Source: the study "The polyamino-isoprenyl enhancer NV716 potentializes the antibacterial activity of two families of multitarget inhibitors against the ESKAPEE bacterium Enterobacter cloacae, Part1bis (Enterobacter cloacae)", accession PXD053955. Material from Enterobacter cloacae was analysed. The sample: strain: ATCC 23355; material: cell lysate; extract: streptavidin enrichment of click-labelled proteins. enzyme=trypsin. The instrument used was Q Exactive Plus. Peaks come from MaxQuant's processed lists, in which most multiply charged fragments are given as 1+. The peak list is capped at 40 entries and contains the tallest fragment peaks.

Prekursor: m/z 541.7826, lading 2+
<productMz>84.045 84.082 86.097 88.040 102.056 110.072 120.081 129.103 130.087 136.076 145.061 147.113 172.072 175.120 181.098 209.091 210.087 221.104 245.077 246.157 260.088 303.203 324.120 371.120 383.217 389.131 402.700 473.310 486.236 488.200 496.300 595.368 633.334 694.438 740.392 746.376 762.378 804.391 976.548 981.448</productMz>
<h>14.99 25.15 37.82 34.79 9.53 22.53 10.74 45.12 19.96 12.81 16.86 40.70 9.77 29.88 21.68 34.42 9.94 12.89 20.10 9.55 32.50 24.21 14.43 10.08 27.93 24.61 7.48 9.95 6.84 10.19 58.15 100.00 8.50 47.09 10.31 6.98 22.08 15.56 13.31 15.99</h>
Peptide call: SGDEVVIHAR
Reliability: very strong
Other contenders: none
PTMs: none; Mass error: -0.9 ppm; Bonds covered: 8 of 9; Precursor neutral mass: 1081.551 Da; Order taken from the database: S1-G2
Marked peaks: 84.045 immonium E-H2O, 86.097 immonium L/I, 88.040 immonium D, 102.056 immonium E, 110.072 immonium H, 145.061 b2, 175.120 y1, 245.077 int(DE), 246.157 y2, 260.088 b3, 371.120 b4-H2O, 383.217 y3, 389.131 b4, 488.200 b5, 496.300 y4, 595.368 y5, 694.438 y6